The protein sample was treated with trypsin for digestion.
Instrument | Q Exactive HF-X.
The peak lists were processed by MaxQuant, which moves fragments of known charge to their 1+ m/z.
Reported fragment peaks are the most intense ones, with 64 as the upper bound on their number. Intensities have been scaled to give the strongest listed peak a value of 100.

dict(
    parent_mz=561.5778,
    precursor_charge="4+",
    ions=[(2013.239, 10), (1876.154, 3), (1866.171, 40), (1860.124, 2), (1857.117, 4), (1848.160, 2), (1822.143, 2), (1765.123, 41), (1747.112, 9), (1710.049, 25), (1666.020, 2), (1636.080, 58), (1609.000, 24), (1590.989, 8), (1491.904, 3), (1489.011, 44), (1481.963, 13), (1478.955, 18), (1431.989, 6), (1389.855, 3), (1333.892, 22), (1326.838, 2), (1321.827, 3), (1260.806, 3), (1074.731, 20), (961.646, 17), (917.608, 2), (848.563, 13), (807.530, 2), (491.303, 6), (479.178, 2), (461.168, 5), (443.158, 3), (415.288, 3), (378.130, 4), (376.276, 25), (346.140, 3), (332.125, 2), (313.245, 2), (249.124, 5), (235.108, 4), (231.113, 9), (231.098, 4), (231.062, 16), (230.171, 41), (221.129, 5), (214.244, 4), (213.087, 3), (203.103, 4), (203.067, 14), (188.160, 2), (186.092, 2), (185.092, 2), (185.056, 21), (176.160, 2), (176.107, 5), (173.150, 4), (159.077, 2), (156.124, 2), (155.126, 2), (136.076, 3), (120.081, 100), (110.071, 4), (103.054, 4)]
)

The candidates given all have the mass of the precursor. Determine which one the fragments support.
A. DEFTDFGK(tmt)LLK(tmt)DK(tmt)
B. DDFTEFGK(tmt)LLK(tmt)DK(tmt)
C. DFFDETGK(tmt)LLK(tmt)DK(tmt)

Option: B; peptide: DDFTEFGK(tmt)LLK(tmt)DK(tmt).

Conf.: very strong, 99%
Fragment annotation:
376.276 → y1
491.303 → y2
848.563 → y3
961.646 → y4
1074.731 → y5
1431.989 → y6
1489.011 → y7
1636.080 → y8
1765.123 → y9
1866.171 → y10
2013.239 → y11
231.062 → b2
378.130 → b3
479.178 → b4
1747.112 → y9-H2O
1848.160 → y10-H2O
461.168 → b4-H2O
203.067 → a2
203.103 → internal TE-CO
213.087 → internal TE-H2O
221.129 → internal FT-CO
231.098 → internal TE
231.113 → internal FT-H2O
249.124 → internal FT
415.288 → internal GK(tmt)
120.081 → immonium F
230.171 → intact tag